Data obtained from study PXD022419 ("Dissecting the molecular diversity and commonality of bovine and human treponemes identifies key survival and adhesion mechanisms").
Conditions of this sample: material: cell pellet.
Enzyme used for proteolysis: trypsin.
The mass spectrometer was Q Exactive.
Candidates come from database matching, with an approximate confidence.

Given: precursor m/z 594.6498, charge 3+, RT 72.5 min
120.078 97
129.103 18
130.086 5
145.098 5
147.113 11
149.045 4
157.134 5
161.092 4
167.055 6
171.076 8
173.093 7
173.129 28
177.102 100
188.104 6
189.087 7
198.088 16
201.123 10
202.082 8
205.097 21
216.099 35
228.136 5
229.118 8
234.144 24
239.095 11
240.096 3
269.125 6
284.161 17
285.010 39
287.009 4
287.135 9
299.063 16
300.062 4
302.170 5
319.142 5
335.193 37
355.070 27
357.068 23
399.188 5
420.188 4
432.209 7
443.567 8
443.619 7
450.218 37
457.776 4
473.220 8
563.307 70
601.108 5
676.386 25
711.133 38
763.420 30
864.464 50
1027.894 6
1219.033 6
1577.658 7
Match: GFNTAINSLTSILDTSK, probability 50%; alternatively GFNTAINSITSILDTSK, probability 50%
Mass alone cannot separate the I and L versions.
Marked peaks for the first candidate: 177.10 (a2) | 120.08 (Imm-F) | 563.31 (y5) | 864.46 (y8) | 335.19 (y3) | 450.22 (y4) | 216.10 (internal NT) | 763.42 (y7) | 173.13 (internal SL-CO) | 676.39 (y6) | 234.14 (y2) | 205.10 (b2) | 129.10 (y1-H2O) | 284.16 (internal SLT-H2O) | 198.09 (internal NT-H2O) | 147.11 (y1) | 201.12 (internal SL) | 287.14 (internal NTA) | 229.12 (internal LD) | 202.08 (internal NS) | 473.22 (b5-H2O) | 171.08 (internal TS-H2O) | 189.09 (internal TS) | 173.09 (internal TA) | 432.21 (y4-H2O) | 188.10 (internal NT-CO) | 269.13 (internal NTA-H2O) | 302.17 (internal SLT) | 228.14 (internal IN) | 319.14 (b3) | 145.10 (internal TA-CO) | 130.09 (y1-NH3) | 420.19 (b4) | 161.09 (internal TS-CO)